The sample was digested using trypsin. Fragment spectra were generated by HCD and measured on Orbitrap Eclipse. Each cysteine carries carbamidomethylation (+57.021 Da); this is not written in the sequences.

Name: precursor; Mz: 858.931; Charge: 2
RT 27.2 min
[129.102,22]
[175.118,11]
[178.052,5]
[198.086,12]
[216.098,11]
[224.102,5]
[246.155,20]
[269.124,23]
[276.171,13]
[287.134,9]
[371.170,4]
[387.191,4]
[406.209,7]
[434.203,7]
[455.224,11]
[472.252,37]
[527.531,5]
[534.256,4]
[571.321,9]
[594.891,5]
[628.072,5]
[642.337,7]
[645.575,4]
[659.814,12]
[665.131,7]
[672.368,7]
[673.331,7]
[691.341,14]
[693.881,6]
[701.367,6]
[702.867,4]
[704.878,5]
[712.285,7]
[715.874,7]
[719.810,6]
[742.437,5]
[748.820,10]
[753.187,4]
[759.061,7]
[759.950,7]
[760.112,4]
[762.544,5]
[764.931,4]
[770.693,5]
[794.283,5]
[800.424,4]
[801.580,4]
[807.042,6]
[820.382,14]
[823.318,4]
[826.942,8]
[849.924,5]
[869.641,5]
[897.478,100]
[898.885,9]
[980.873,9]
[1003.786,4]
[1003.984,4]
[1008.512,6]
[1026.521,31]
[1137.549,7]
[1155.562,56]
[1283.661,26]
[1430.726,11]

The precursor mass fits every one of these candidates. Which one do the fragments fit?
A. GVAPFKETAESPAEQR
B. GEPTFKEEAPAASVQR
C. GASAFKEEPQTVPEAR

C
Matched ions (b and y): 2 for A, 1 for B and 18 for C.

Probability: 99%
Annotation:
m/z 897.478: y8
m/z 1155.562: y10
m/z 472.252: y4
m/z 1026.521: y9
m/z 1283.661: y11
m/z 269.124: b4-H2O
m/z 246.155: y2
m/z 691.341: b7
m/z 820.382: b8
m/z 276.171: int FK
m/z 198.086: b3-H2O
m/z 455.224: y4-NH3
m/z 175.118: y1
m/z 216.098: b3
m/z 1430.726: y12
m/z 287.134: b4
m/z 571.321: y5
m/z 642.337: y11 2+
m/z 672.368: y6
m/z 434.203: b5
m/z 406.209: a5
m/z 673.331: b7-H2O
m/z 715.874: y12 2+
m/z 1137.549: y10-H2O
m/z 1008.512: y9-H2O
m/z 849.924: parent-H2O 2+
m/z 534.256: int FKEE
m/z 800.424: y7